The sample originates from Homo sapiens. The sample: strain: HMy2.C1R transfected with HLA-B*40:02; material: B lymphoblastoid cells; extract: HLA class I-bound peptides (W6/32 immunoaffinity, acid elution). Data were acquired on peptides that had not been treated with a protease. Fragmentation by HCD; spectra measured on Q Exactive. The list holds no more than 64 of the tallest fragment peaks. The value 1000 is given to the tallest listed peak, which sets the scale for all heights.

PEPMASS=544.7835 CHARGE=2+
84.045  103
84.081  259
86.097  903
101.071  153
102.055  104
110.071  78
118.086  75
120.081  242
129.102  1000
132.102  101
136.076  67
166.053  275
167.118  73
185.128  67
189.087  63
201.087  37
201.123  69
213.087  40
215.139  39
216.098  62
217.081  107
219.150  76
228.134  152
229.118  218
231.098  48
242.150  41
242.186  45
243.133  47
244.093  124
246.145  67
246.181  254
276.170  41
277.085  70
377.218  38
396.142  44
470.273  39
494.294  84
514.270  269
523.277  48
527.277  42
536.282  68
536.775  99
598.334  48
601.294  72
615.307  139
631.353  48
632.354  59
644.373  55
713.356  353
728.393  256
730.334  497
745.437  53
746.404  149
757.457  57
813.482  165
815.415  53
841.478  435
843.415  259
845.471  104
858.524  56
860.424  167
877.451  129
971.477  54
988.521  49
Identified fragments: 118.09: y1+, 246.15: y2+, 601.29: b5+, 730.33: b6+, 843.42: b7+, 971.48: b8+, 228.13: y2-H2O+, 229.12: y2-NH3+, 84.05: immonium E-H2O, 86.10: immonium L/I, 101.07: immonium Q, 102.06: immonium E
Candidate peptides:
- RELSDEIQV, 0.98
PTMs: none
Chemical formula: C45H77N13O18
Calculated mass: 1087.5510 Da
Mass error: +1.4 ppm
Intensity explained: 29%
Source protein: Nuclear pore membrane glycoprotein 210 (NUP210, Q8TEM1)
Protein positions: 1272-1280